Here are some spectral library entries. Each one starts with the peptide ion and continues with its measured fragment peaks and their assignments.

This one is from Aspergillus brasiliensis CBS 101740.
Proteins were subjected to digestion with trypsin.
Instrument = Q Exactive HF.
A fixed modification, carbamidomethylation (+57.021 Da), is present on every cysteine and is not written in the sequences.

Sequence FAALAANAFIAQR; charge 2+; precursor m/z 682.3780
107.728 = 0.29
120.081 = 1.00 [Imm-F]
129.102 = 0.50
136.075 = 0.45
136.582 = 0.25
157.278 = 0.27
175.119 = 0.45 [y1]
185.128 = 0.34 [int AL]
198.413 = 0.24
219.113 = 0.69 [b2]
227.931 = 0.32
290.150 = 0.67 [b3]
663.897 = 0.29
806.400 = 0.32
819.434 = 0.32 [y7]
890.480 = 0.58 [y8]
961.512 = 0.83 [y9]
Confidence in the match: 99%